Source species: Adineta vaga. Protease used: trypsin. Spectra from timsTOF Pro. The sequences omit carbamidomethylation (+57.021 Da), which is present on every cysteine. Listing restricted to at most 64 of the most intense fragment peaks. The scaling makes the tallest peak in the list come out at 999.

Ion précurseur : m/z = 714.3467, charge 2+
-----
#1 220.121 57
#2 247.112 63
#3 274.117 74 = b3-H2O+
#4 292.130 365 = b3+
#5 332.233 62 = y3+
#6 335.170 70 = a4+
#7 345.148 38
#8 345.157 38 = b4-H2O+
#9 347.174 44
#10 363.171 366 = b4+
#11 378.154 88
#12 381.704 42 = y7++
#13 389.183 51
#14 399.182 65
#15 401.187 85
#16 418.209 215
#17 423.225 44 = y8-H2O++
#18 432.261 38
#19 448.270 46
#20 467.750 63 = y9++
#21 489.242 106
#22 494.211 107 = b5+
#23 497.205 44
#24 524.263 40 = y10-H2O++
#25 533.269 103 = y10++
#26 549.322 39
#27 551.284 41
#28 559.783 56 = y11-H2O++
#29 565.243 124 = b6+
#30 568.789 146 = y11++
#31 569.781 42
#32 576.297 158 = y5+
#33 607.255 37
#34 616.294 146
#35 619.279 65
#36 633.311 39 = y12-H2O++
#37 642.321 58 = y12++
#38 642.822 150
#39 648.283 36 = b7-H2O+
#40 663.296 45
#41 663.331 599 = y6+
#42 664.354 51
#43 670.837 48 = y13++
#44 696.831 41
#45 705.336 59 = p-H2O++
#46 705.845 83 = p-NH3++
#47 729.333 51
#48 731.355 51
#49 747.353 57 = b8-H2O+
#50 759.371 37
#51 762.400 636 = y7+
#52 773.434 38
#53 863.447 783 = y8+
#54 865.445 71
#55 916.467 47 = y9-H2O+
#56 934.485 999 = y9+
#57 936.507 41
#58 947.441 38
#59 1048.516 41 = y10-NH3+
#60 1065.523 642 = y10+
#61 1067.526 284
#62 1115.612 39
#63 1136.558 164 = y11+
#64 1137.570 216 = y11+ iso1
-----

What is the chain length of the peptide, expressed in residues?
14 residues.

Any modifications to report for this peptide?
Negative.

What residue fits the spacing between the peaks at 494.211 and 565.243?
Measured gap 71.032 versus residue mass 71.037: a match to alanine (A).

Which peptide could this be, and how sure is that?
SGFAMATVSEDGKK
Est. probability: 99%

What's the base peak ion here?
That's y9+ at m/z 934.485, in other words the last 9 residues (ATVSEDGKK), charge 1+.

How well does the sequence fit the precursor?
Calc. m/z 714.3454, error +1.8 ppm.